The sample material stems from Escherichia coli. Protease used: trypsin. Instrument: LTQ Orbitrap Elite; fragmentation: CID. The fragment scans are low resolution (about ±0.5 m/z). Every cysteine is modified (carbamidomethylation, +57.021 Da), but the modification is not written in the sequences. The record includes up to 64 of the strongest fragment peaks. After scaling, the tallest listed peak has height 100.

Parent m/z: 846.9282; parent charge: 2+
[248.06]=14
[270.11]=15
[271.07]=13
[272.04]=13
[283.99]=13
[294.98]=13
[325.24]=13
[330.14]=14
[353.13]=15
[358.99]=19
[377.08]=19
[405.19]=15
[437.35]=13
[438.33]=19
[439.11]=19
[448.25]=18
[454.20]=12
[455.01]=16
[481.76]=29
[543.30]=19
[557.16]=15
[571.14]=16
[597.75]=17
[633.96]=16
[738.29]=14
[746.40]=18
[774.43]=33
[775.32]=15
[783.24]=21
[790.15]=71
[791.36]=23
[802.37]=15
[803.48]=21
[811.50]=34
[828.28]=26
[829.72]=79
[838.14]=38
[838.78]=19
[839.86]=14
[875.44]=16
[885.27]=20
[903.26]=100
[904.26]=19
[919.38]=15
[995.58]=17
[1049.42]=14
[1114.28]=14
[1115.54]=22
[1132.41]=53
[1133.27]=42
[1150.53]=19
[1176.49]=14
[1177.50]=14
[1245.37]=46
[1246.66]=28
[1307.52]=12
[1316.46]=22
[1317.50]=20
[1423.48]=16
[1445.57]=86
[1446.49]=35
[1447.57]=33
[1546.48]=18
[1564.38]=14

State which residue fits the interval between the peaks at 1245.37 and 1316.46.
The residue matching the gap of 71.09 is alanine (A), residue mass 71.04.

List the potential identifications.
- GVIYQGREPNMAETK: 0.99

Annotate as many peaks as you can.
* 903.26 = b8
* 1445.57 = b13
* 790.15 = y7
* 1132.41 = y10
* 1245.37 = b11
* 1133.27 = y10 isotope
* 838.14 = precursor-H2O 2+
* 1446.49 = b13 isotope
* 774.43 = b7
* 1316.46 = b12
* 885.27 = b8-H2O
* 1317.50 = b12 isotope
* 358.99 = y3-H2O
* 377.08 = y3
* 904.26 = b8 isotope
* 543.30 = b5-H2O
* 1546.48 = b14
* 448.25 = y4
* 1423.48 = y12
* 919.38 = y8
* 405.19 = a4
* 270.11 = b3
* 775.32 = b7 isotope
* 1114.28 = b10
* 248.06 = y2

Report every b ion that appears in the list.
b3, b7, b8, b10, b11, b12, b13 and b14.